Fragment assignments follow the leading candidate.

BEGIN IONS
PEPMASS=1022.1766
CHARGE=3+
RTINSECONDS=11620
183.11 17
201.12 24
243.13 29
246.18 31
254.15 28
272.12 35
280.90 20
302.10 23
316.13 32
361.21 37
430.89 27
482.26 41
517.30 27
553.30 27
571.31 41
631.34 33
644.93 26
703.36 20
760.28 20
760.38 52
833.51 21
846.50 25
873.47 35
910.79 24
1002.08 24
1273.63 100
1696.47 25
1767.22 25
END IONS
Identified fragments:
1273.63: y12
760.38: y7
571.31: b6
482.26: b5-H2O
361.21: y3
873.47: y8
272.12: int. GVD
631.34: y6
316.13: int. WE
246.18: y2
243.13: int. IE
254.15: b3-H2O
517.30: y5
553.30: b6-H2O
201.12: int. SI
302.10: int. GED
183.11: int. SI-H2O
Top candidate: ASIEVAIATWEWGTYLGEDVLENGVDVK
Reliability: 90%
Mods: none | Molecular formula: C139H210N32O46 | Share of listed intensity explained: 70% | Bond coverage: 8 of 27 | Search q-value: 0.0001 | Taxon: Chlorobaculum tepidum | Observed mass: 3063.508 Da | Order not shown by the fragments: A1-A6, I7-L16, G17-V20, G24-V25, V27-K28

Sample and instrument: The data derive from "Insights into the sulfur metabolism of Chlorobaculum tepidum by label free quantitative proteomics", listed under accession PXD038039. Material from Chlorobaculum tepidum TLS was analysed. Sample details: material: whole cell lysate; time: 20 hours post incubation. The digesting enzyme was trypsin. Note that fragmentation was by HCD.